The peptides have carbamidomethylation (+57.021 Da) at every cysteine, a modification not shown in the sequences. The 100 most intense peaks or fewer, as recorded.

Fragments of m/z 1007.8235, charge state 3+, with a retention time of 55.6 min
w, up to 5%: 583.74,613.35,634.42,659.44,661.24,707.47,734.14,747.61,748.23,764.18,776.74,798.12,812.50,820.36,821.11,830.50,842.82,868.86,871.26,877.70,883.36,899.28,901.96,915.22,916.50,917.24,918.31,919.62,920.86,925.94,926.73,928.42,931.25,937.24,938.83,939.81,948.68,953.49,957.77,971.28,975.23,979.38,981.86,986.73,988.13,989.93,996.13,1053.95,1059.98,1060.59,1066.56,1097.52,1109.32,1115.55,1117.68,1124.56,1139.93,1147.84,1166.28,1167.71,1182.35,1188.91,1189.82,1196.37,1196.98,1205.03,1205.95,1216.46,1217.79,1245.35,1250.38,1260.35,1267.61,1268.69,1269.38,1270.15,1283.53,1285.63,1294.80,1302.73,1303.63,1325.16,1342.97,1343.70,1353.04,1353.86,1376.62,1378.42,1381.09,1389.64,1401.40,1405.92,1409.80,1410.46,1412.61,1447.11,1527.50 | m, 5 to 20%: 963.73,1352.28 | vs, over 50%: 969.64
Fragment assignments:
937.24: y24+++
963.73: y25-H2O+++
969.64: y25+++
1147.84: y19++
1352.28: b23++
1409.80: b24++
Assignment: DPGSKKDYSQYEENITHLQEQIVDGK (60%)
Precursor neutral mass: 3020.449 Da

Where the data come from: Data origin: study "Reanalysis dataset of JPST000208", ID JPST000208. The sample under study is from Homo sapiens. The sample: material: cultured cells; health: colorectal cancer; mixed cell lines: SW480 (non-metastatic) and SW620 (metastatic). Proteins were proteolysed with trypsin. Acquisition instrument: LTQ Orbitrap Velos. The fragment scans are low resolution (about ±0.5 m/z).